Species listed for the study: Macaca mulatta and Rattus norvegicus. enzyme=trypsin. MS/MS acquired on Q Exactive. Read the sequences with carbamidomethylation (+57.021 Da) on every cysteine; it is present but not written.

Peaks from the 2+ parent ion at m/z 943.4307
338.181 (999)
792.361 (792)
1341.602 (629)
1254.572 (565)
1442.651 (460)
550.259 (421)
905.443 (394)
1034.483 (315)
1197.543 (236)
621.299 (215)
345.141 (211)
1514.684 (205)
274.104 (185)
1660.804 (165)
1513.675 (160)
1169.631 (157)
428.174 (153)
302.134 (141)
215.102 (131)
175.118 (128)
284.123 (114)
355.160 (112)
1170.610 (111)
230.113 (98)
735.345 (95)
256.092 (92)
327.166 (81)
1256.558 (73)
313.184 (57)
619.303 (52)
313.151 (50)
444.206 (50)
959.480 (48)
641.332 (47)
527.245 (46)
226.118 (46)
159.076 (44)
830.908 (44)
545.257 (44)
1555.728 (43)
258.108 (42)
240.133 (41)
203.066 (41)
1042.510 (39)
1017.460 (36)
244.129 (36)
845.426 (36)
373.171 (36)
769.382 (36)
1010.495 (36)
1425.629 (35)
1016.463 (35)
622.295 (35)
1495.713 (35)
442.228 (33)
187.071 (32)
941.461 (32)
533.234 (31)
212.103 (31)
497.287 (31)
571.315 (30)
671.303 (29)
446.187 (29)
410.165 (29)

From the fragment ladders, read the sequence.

The precursor's neutral mass is 1884.847 Da, given m/z 943.4307 and charge 2+.

y series from the C-terminal end, starting value H2O + H+ (19.018):
y1 175.118: +156.100 = R
y2 338.181: +163.063 = Y
y4 550.259: +212.078 = a gap that fits D + P (order open)
y5 621.299: +71.040 = A
y6 735.345: +114.046 = N
y7 792.361: +57.016 = G
y8 905.443: +113.082 = L/I
y9 1034.483: +129.040 = E
y10 1197.543: +163.060 = Y
y11 1254.572: +57.029 = G
y12 1341.602: +87.030 = S
y13 1442.651: +101.049 = T
y14 1513.675: +71.024 = A
Intact peptide (MH+) less the final y ion: 372.18 = an unresolved gap

b ladder as read from the N-terminus, with a proton (1.007) as the base:
b2 215.102: +214.095 = a gap that fits D + V (order open)
b3 302.134: +87.032 = S
b4 373.171: +71.037 = A
b5 444.206: +71.035 = A
b6 545.257: +101.051 = T

These steps get as far as <214.095>SAATSGYELGNA<212.078>YR, leaving the gaps open. Each L may be isoleucine.

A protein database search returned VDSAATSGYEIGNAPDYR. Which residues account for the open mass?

214.095 = VD (calculated 214.095)
212.078 = PD (calculated 212.080)
Total: 1884.849 Da calculated, 1884.847 Da from the precursor.

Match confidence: 99%
Peak identities: internal SA 159.076 | y1 175.118 | internal DS 203.066 | internal SAA-H2O 212.103 | b2 215.102 | internal AAT-H2O 226.118 | internal SAA 230.113 | internal AAT 244.129 | internal DSA-H2O 256.092 | internal DSA 274.104 | b3-H2O 284.123 | b3 302.134 | y2 338.181 | internal DSAA 345.141 | b4-H2O 355.160 | b4 373.171 | b5 444.206 | b6-H2O 527.245 | y4-NH3 533.234 | b6 545.257 | y4 550.259 | y5 621.299 | y12++ 671.303 | y6 735.345 | y7 792.361 | y8 905.443 | y9-NH3 1017.460 | y9 1034.483 | y10 1197.543 | y11 1254.572 | y12 1341.602 | y13-NH3 1425.629 | y13 1442.651 | y14 1513.675 | y14 isotope 1514.684